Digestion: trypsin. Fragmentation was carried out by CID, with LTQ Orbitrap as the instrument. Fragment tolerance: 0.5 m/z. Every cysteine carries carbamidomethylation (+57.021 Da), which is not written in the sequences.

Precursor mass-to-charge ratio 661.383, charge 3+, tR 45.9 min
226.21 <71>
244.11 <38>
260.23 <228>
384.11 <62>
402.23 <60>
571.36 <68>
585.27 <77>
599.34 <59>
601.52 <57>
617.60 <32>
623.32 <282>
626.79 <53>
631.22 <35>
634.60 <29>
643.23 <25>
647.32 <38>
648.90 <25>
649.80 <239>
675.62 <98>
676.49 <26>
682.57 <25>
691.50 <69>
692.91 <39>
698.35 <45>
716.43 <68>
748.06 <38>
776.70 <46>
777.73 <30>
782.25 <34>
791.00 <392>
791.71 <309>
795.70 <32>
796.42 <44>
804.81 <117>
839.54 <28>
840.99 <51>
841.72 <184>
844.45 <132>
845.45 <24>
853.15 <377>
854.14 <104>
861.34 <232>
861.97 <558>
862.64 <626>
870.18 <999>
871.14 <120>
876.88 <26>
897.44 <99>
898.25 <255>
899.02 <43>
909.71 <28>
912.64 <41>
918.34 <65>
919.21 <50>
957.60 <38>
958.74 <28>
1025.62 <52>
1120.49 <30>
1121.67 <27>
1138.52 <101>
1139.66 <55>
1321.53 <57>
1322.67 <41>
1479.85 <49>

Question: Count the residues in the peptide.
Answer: 18 residues long.

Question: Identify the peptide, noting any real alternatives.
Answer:
1. DKGTPVNEALIKDILDIK | 0.90

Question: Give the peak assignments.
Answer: 870.18 y(16)^2, 861.97 b(16)^2, 791.00 y(14)^2, 853.15 b(16)-18^2, 623.32 y(17)^3, 260.23 y(2), 841.72 y(15)^2, 844.45 y(7), 804.81 b(15)^2, 1138.52 b(11), 226.21 b(2)-18, 691.50 b(13)^2, 571.36 y(10)^2, 716.43 y(6), 384.11 b(4)-18, 402.23 b(4), 601.52 y(5), 1139.66 b(11)+i, 1025.62 b(10), 698.35 y(6)-18, 912.64 b(9), 692.91 y(12)^2, 957.60 y(8), 244.11 b(2), 748.06 b(14)^2, 958.74 y(8)+i, 845.45 y(7)+i

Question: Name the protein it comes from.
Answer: Ldh family oxidoreductase (LNN31_07580, A0ABY6HK70, Acetobacterium wieringae), residues 341 to 358 (not unique: other genes encoding it, 2).

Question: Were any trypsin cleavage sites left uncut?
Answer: Missed cleavage count: 2; located after K2 and K12.

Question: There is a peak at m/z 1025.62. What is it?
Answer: m/z 1025.62 is identified as b(10), representing the first 10 residues (DKGTPVNEAL), charge 1+.

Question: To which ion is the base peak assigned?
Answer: m/z 870.18 is due to y(16)^2, that is, the last 16 residues (GTPVNEALIKDILDIK), charge 2+.